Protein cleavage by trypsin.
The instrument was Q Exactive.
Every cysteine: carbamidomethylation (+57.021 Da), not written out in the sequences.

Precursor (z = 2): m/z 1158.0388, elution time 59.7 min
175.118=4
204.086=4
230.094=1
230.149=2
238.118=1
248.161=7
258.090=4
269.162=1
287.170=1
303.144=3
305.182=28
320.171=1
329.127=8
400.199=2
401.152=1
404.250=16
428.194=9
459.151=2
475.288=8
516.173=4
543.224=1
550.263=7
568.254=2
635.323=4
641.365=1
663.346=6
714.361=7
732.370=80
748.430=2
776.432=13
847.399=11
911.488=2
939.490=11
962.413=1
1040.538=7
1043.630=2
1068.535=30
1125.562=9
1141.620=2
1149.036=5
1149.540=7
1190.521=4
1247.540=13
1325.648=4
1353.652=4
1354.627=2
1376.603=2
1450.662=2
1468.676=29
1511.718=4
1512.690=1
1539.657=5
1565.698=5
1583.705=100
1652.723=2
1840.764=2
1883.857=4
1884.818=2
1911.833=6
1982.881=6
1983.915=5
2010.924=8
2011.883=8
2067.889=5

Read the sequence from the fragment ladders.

For precursor m/z 1158.0388 and charge 2+: neutral mass 2314.063 Da.

y series read C-terminus first; origin at water plus a proton (19.018):
y2 248.161: +229.143 = a mass that would fit K + T
y3 305.182: +57.021 = G
y4 404.250: +99.068 = V
y5 475.288: +71.038 = A
y6 635.323: +160.035 = C(+57.02)
y7 732.370: +97.047 = P
y8 847.399: +115.029 = D
y9 962.413: +115.014 = D
y11 1190.521: +228.108 = a mass that would fit D + L/I, or E + V, or M + P
y12 1247.540: +57.019 = G
y14 1539.657: +292.117 = a mass that would fit E + Y
y15 1652.723: +113.066 = L/I
Delta mass, final y ion to intact peptide (MH+): 662.35 = a stretch that the mass alone does not identify

From the N-terminus, the b series, with one proton (1.007) as its origin:
b2 320.171: +319.164 = a mass that would fit R + Y
b4 550.263: +230.092 = a mass that would fit E + T, or M + V
b5 663.346: +113.083 = L/I
b6 776.432: +113.086 = L/I
b7 939.490: +163.058 = Y
b8 1068.535: +129.045 = E
b9 1125.562: +57.027 = G
b11 1353.652: +228.090 = a mass that would fit M + P, or N + N
b12 1468.676: +115.024 = D
b13 1583.705: +115.029 = D
b ion 1911.833: +328.128 = a stretch that the mass alone does not identify

Result: {319.164}{230.092}LLYEG{228.090}DDPCAVG{229.143}, incomplete where a mass is shown. Mass does not tell L from I, so L stands for either.

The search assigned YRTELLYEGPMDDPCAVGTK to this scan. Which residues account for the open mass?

319.164: YR, 319.164 by calculation
230.092: TE, 230.090 by calculation
228.090: PM, 228.093 by calculation
229.143: TK, 229.143 by calculation
Total: 2314.061 Da calculated, 2314.063 Da from the precursor.

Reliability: 99%
Interpreted peaks: {"230.094": "int. PC-CO", "230.149": "y(2)-H2O", "248.161": "y(2)", "258.090": "int. PC", "287.170": "y(3)-H2O", "303.144": "b(2)-NH3", "305.182": "y(3)", "320.171": "b(2)", "329.127": "int. PCA", "401.152": "int. GPMD", "404.250": "y(4)", "428.194": "int. PCAV", "459.151": "int. PMDD", "475.288": "y(5)", "550.263": "b(4)", "635.323": "y(6)", "663.346": "b(5)", "714.361": "y(7)-H2O", "732.370": "y(7)", "776.432": "b(6)", "847.399": "y(8)", "939.490": "b(7)", "962.413": "y(9)", "1040.538": "a(8)", "1068.535": "b(8)", "1125.562": "b(9)", "1149.036": "precursor-H2O²⁺", "1149.540": "precursor-NH3²⁺", "1190.521": "y(11)", "1247.540": "y(12)", "1325.648": "a(11)", "1353.652": "b(11)", "1376.603": "y(13)", "1450.662": "b(12)-H2O", "1468.676": "b(12)", "1539.657": "y(14)", "1565.698": "b(13)-H2O", "1583.705": "b(13)", "1652.723": "y(15)", "1840.764": "b(15)", "1911.833": "b(16)", "2067.889": "b(18)"}